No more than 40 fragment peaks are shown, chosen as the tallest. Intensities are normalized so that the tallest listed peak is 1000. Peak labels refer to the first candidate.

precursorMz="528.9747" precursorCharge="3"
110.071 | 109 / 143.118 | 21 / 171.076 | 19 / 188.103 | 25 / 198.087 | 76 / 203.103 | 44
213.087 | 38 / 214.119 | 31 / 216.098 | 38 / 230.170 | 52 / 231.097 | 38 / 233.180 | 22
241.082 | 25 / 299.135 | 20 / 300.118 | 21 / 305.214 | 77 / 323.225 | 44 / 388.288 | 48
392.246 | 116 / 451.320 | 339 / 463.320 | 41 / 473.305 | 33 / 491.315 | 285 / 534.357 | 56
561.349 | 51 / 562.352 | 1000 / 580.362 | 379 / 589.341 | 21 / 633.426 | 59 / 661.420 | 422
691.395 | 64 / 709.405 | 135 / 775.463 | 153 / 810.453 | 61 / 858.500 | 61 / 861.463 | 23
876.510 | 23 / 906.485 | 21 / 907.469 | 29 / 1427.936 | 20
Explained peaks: 451.320 y1 +K(tmtpro), 580.362 y2 +E, 709.405 y3 +E, 810.453 y4 +T, 392.246 b1 +(tmtpro)-S, 491.315 b2 +V, 562.352 b3 +A, 661.420 b4 +V, 775.463 b5 +N, 876.510 b6 +T, 691.395 y3-H2O, 906.485 y5-H2O, 907.469 y5-NH3, 473.305 b2-H2O, 858.500 b6-H2O, 463.320 a2, 534.357 a3, 633.426 a4, 188.103 internal-NT-CO, 198.087 internal-NT-H2O, 203.103 internal-TE-CO, 213.087 internal-TE-H2O, 214.119 internal-VN, 216.098 internal-NT, 231.097 internal-TE, 305.214 whole tag
Candidates:
#1 (tmtpro)-SVAVNTEEK(tmtpro)	high
Mods: a TMTpro tag on the N-terminus and a TMTpro tag on K9
Calculated monoisotopic mass: 1583.9016 Da
Matched intensity: 88%
Backbone bonds with an ion: 8 of 8
Neutral mass: 1583.902 Da
Residues the ladder does not order: none

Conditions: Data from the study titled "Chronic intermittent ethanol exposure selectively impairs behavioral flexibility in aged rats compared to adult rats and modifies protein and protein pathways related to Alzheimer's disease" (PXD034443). The biological material was derived from Rattus norvegicus. The peptides result from digestion with trypsin. The measurements were made on Q Exactive HF.